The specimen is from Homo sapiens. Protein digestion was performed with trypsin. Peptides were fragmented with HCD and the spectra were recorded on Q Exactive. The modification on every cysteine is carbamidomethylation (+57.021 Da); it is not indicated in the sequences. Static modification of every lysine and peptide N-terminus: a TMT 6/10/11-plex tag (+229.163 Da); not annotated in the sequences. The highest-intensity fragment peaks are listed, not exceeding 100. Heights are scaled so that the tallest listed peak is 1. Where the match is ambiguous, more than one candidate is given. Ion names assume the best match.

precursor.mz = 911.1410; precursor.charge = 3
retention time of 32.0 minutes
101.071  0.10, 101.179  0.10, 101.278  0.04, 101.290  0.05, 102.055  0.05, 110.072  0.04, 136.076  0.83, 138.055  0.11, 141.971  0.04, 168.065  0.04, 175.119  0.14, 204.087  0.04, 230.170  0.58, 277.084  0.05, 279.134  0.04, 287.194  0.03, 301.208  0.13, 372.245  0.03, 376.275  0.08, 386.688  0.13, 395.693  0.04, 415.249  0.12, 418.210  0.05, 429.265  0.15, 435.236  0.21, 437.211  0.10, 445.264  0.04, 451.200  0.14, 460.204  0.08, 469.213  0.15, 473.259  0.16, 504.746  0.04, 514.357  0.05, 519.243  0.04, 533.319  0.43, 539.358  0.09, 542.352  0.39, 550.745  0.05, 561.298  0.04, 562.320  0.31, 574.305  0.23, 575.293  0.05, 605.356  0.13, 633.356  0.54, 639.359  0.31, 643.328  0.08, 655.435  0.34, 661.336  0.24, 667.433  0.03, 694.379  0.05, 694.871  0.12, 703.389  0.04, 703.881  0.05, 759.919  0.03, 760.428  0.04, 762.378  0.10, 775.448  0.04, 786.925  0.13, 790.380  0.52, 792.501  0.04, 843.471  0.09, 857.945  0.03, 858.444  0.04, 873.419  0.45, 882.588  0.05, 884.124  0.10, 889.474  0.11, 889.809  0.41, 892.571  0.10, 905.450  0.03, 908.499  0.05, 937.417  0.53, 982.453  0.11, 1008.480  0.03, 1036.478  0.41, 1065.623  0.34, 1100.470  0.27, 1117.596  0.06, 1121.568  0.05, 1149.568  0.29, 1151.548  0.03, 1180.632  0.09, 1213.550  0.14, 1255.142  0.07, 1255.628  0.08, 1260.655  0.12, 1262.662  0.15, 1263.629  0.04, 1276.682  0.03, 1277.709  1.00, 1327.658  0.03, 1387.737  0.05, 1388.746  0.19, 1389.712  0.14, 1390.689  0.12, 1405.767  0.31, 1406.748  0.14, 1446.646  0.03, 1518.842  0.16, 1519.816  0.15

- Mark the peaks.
  175.119 (y1 +R), 435.236 (y3 +PY), 792.501 (y4 +K), 1065.623 (y7 +SSV), 533.319 (y7 2+), 1277.709 (y9 +PD), 639.359 (y9 2+), 1405.767 (y10 +Q), 703.389 (y10 2+), 1518.842 (y11 +I), 759.919 (y11 2+), 287.194 (b1 +G), 473.259 (b3 +GE), 574.305 (b4 +T), 661.336 (b5 +S), 790.380 (b6 +E), 937.417 (b7 +M[+15.9949]), 1100.470 (b8 +Y), 1213.550 (b9 +L), 418.210 (y3-NH3), 1387.737 (y10-H2O), 1388.746 (y10-NH3), 694.379 (y10-H2O 2+), 694.871 (y10-NH3 2+), 889.474 (y13-NH3 2+), 1121.568 (y17-NH3 2+), 643.328 (b5-H2O), 873.419 (b7-CH4SO), 1036.478 (b8-CH4SO), 1149.568 (b9-CH4SO), 445.264 (a3), 889.809 (precursor-CH4SO 3+), 905.450 (precursor-NH3 3+), 277.084 (internal-EM[+15.9949]), 101.071 (Imm-Q), 102.055 (Imm-E), 136.076 (Imm-Y), 230.170 (intact tag)

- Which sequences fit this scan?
  GGETSEM[+15.9949]YLIQPDSSVKPYR (confidence 99%)

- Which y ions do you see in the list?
  y1, y3, y4, y7, y9, y10 and y11.

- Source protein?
  Fibrinogen beta chain (FGB, P02675), residues 248 to 267.

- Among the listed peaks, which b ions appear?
  b1, b3, b4, b5, b6, b7, b8 and b9.

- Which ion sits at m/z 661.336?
  m/z 661.336, ion b5, the first 5 residues (GGETS), charge 1+.